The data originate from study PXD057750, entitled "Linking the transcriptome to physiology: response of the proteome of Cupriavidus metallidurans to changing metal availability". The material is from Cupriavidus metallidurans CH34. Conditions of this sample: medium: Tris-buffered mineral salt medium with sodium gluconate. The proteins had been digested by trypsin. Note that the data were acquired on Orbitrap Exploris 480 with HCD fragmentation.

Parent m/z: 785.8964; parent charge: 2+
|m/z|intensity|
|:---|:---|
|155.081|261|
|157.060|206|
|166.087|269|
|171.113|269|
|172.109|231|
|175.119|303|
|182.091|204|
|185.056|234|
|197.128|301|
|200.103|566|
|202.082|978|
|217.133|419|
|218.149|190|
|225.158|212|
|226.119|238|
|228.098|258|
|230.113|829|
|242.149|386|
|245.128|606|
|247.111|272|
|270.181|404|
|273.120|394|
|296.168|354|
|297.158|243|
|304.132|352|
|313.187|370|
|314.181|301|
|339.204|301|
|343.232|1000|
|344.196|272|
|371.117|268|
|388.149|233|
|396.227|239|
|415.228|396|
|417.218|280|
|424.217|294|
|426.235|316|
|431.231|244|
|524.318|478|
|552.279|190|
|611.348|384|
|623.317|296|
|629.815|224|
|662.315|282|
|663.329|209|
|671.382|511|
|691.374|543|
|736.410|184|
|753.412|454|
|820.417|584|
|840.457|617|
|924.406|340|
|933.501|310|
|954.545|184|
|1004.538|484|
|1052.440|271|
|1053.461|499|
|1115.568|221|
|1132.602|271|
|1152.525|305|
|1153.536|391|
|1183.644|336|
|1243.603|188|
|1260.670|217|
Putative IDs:
1) SNADPFVSPLQGKPN (high, 99%)
Mods: none | Molecular formula: C69H107N19O23 | Calculated monoisotopic mass: 1569.7787 Da | Precursor mass error: -0.3 ppm | Share of listed intensity explained: 30% | Bond coverage: 6 of 14 | Source protein: D-3-phosphoglycerate dehydrogenase, NAD-binding (serA2, Q1LEM4) | Order not shown by the fragments: S1-N2, P5-V7, S8-Q11, G12-K13, P14-N15
Fragment assignments:
185.06,b2-17
202.08,b2
230.11,y2
245.13,a3
273.12,b3
314.18,int(QGK)
339.20,int(PLQ)
344.20,int(PFV)
371.12,b4-17
388.15,b4
415.23,y4
426.24,int(SPLQ)
431.23,int(PFVS)
524.32,int(PLQGK)
840.46,y8
1183.64,y11